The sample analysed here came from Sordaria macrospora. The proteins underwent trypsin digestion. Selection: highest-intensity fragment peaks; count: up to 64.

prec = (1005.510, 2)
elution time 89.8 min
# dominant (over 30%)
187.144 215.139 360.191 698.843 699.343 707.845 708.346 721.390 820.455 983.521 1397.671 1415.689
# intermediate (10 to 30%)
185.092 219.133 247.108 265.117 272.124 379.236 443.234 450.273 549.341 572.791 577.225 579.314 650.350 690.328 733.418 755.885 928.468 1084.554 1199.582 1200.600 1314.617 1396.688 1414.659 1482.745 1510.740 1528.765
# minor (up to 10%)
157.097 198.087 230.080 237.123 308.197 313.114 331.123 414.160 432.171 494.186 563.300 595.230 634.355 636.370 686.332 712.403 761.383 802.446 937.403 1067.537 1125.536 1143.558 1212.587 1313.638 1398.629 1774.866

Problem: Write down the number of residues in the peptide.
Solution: Length: 19 residues.

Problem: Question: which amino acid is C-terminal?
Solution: Serine, S.

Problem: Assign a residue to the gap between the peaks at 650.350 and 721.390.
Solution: The gap equals 71.040 and corresponds to alanine (A), which has a residue mass of 71.037.

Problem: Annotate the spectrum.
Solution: 219.133 [y2 +IS], 185.092 [b2 +SP], 272.124 [b3 +S], 579.314 [b6 +PPL], 650.350 [b7 +A], 721.390 [b8 +A], 820.455 [b9 +V], 983.521 [b10 +Y], 1313.638 [b13 +TDN], 802.446 [b9-18], 1510.740 [b15-17], 1774.866 [b17-17], 157.097 [a2], 308.197 [PPL internal], 313.114 [TDN-18 internal], 331.123 [TDN internal], 379.236 [PPLA internal], 432.171 [TDNT internal], 450.273 [PPLAA internal], 494.186 [YTDN internal], 549.341 [PPLAAV internal]

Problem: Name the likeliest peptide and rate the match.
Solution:
  SPSPPLAAVYTDNTLYTIS, secure